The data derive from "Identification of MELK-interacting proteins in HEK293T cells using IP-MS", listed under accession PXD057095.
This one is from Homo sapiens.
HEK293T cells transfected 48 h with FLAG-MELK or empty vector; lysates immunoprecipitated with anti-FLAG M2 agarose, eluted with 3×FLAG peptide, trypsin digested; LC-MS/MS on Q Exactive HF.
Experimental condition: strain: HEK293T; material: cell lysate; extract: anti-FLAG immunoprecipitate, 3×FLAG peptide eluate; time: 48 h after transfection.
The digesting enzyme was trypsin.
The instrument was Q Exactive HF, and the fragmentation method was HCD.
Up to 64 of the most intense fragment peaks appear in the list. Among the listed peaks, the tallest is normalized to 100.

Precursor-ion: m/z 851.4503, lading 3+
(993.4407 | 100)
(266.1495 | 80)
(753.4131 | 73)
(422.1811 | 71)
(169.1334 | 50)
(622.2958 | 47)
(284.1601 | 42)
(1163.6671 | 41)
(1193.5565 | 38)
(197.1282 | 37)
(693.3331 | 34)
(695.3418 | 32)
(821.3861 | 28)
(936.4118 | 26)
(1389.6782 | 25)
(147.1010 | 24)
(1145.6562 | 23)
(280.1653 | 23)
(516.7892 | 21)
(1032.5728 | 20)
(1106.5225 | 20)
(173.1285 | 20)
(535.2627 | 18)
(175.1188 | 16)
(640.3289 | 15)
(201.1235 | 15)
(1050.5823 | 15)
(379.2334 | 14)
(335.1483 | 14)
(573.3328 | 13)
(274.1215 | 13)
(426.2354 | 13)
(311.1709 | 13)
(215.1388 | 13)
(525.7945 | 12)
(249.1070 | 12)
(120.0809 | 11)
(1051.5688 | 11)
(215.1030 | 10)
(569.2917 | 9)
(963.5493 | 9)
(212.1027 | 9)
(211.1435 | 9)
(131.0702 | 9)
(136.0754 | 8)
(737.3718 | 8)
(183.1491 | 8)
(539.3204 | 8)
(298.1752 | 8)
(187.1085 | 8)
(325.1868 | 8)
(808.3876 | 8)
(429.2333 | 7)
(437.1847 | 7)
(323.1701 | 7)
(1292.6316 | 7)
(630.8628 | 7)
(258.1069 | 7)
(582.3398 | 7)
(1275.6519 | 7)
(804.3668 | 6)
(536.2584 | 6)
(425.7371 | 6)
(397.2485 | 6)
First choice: unknown
Neutral mass: 2551.329 Da